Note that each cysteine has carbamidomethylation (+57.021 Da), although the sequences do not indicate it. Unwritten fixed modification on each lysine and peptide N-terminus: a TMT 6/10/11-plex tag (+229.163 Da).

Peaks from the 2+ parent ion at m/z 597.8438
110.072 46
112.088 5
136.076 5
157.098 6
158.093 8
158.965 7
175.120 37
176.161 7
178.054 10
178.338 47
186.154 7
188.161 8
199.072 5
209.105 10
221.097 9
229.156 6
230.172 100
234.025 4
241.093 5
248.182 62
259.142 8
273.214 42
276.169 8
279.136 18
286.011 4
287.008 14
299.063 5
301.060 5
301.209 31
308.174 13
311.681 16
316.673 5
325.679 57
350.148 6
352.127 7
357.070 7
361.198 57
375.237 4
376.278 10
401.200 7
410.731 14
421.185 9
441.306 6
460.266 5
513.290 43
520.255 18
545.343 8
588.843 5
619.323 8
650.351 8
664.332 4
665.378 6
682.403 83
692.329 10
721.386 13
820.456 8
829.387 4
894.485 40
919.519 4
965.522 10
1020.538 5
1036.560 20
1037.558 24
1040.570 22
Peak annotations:
y1 175.12
y2 276.17
y3 375.24
y5 545.34
y6 682.40
y8 894.49
b1 301.21
b3 513.29
b4 650.35
b4 2+ 325.68
b5 721.39
b5 2+ 361.20
b6 820.46
b6 2+ 410.73
b7 919.52
b7 2+ 460.27
y1-NH3 158.09
y2-NH3 259.14
y6-NH3 665.38
b4-H2O 2+ 316.67
a1 273.21
parent-H2O 2+ 588.84
int(HA) 209.11
int(HAV) 308.17
int(PN[Deamidated]H) 350.15
int(PN[Deamidated]HA) 421.19
int(PN[Deamidated]HAV) 520.26
int(PN[Deamidated]HAVV) 619.32
imm H 110.07
imm R-NH3 112.09
cleaved tag 230.17
Suggested sequence: APN[Deamidated]HAVVTR
Conf.: 99%
Mods: deamidation on N3
Chemical formula: C49[13C]4H88N15[15N]O15
Calculated mass: 1193.6720 Da
Precursor error: +0.9 ppm
Protein match: Serotransferrin (TF, P02787)
Observed mass: 1193.673 Da
Order taken from the database: P2-N3

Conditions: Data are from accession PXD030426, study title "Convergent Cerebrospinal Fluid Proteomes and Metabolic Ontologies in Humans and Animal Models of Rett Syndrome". The study covers Homo sapiens and Rattus norvegicus. The peptides result from digestion with trypsin. Instrument used: Orbitrap Fusion Lumos. Fragmentation used: HCD.